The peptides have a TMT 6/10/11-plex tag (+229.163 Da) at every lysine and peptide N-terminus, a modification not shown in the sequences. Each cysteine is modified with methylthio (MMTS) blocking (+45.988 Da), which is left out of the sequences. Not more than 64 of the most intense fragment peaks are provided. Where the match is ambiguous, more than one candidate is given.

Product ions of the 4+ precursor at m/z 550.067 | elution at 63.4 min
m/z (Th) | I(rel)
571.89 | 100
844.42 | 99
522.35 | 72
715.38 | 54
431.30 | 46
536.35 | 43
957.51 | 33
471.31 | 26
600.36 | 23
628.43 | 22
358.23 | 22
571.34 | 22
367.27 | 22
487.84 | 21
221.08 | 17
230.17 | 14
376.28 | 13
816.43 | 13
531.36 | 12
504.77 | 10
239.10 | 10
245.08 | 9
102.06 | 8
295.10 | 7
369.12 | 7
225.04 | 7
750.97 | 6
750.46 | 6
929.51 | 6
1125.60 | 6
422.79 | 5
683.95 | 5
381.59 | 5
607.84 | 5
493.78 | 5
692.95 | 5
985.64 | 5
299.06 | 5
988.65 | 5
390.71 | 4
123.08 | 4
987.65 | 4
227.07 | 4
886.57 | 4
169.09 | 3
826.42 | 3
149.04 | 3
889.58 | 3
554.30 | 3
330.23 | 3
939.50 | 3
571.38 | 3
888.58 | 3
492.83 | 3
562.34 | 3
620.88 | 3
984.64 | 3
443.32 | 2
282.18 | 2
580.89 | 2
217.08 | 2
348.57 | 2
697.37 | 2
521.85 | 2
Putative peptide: QLEDELVS[Phospho]LQKK - near certain
Mods: phosphorylation on S8
Theoretical neutral mass: 2196.2375 Da
Share of listed intensity explained: 78%
Bonds covered: 11 of 11
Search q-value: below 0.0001
Source protein: Tropomyosin alpha-1 chain (Tpm1, P58771)
Organism: Mus musculus
Observed mass: 2196.239 Da
Ion assignments: 376.28 [y(1)], 367.27 [y(2)++], 431.30 [y(3)++], 487.84 [y(4)++], 571.34 [y(5)++], 620.88 [y(6)++], 358.23 [b(1)], 471.31 [b(2)], 600.36 [b(3)], 715.38 [b(4)], 844.42 [b(5)], 957.51 [b(6)], 422.79 [y(3)-NH3++], 522.35 [y(5)-H3PO4++], 562.34 [y(5)-H2O++], 571.89 [y(6)-H3PO4++], 628.43 [y(7)-H3PO4++], 692.95 [y(8)-H3PO4++], 750.46 [y(9)-H3PO4++], 697.37 [b(4)-H2O], 826.42 [b(5)-H2O], 939.50 [b(6)-H2O], 1125.60 [b(8)-H3PO4], 330.23 [a(1)], 443.32 [a(2)], 816.43 [a(5)], 929.51 [a(6)], 217.08 [int ED-CO], 227.07 [int ED-H2O], 245.08 [int ED], 102.06 [imm. E], 230.17 [cleaved tag], 750.97 [y(9)-H3PO4++ 13C]

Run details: Sample organism: Mus musculus. The sample: strain: C57BL/6J; material: quadriceps muscle; extract: TiO2 phosphopeptide enrichment (acetyl-lysine flow-through); sex: male; mixed groups: young, aged, aged + Corylin, pooled reference. Digested with trypsin. The data come from Orbitrap Fusion Lumos.